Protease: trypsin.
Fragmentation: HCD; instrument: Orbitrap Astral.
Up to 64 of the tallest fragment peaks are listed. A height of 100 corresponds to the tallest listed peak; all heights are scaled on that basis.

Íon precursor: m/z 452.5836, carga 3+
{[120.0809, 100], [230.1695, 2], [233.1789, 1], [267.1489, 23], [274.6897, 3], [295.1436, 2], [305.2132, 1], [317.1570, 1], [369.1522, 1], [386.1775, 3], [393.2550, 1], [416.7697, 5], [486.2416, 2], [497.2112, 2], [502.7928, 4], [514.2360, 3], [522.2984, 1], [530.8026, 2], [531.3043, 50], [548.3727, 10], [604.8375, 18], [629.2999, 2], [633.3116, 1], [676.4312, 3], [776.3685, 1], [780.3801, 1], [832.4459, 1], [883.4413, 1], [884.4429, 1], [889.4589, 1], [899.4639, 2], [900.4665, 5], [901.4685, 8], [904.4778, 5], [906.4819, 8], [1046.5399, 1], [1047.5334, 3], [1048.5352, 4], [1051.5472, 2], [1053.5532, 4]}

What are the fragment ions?
* 548.3727 = y2 +PK(tmtpro)
* 274.6897 = y2^2
* 676.4312 = y4 +GA
* 416.7697 = y5^2 +R
* 502.7928 = y7^2 +GD
* 531.3043 = y8^2 +G
* 604.8375 = y9^2 +F
* 295.1436 = b2 +FF
* 522.2984 = y8-H2O^2
* 267.1489 = a2
* 386.1775 = GGDR internal
* 120.0809 = imm. F
* 305.2132 = cleaved tag

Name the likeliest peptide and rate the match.
FFGGDRGAPK(tmtpro)
Est. probability: 0.99